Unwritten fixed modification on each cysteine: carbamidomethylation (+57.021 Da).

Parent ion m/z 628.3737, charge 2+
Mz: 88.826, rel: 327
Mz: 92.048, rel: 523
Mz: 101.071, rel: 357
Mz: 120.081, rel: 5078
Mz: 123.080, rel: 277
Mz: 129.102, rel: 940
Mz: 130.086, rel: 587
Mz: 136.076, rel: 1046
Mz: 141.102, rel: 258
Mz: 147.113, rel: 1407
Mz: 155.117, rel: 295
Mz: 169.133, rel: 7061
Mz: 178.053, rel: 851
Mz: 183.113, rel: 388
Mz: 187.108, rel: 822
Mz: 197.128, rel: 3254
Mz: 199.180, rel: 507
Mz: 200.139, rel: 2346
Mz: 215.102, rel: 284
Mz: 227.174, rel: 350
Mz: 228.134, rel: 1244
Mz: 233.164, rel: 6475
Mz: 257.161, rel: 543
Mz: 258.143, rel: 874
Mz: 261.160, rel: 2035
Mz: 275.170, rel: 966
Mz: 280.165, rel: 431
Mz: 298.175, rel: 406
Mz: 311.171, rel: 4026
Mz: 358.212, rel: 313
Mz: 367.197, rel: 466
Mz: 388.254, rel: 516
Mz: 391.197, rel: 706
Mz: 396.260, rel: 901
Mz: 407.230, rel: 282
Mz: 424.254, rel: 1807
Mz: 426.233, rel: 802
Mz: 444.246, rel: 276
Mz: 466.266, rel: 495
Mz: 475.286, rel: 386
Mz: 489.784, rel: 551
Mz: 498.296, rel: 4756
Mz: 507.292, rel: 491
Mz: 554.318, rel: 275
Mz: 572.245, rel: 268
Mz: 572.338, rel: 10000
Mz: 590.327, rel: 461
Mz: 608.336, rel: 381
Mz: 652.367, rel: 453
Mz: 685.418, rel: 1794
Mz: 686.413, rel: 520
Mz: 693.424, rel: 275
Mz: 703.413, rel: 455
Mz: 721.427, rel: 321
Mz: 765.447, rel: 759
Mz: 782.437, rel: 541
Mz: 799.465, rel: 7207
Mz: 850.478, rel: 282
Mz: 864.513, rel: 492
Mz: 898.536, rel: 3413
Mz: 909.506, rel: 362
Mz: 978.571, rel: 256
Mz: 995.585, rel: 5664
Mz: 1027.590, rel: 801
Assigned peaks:
101.071 → imm Q
120.081 → imm F
129.102 → y1-H2O
130.086 → y1-NH3
147.113 → y1
169.133 → internal-PV-CO
197.128 → internal-PV
200.139 → internal-NL-CO
228.134 → internal-NL
233.164 → a2
257.161 → y2-H2O
258.143 → y2-NH3
261.160 → b2
275.170 → y2
280.165 → internal-LPS-H2O
298.175 → internal-LPS
311.171 → internal-PVN
358.212 → b3
388.254 → y3
424.254 → internal-PVNL
426.233 → internal-PSIQ
475.286 → y4
489.784 → y9-NH3++
498.296 → y9++
572.338 → y5
608.336 → internal-PVNLPS
685.418 → y6
782.437 → y7-NH3
799.465 → y7
850.478 → b8-H2O
898.536 → y8
995.585 → y9
Best hit: IFPVNLPSIQK
Confidence: 99%
Calculated monoisotopic mass: 1254.7336 Da
Precursor error: -0.6 ppm
Explained intensity: 83%
Bonds covered: 9 of 10
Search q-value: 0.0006
Neutral mass: 1254.733 Da
Order taken from the database: I1-F2

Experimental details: Conditions of this sample: organism: bacterioplankton community (unclassified bacteria); material: seawater, 0.2-3 µm filter fraction (free-living bacteria); setting: coastal North Sea, 1 m depth, spring phytoplankton bloom; time: sampling day 7; time of day: 9 pm (late); fraction: gel slice 20. Digest: trypsin. Instrument = Q Exactive; fragmentation = HCD.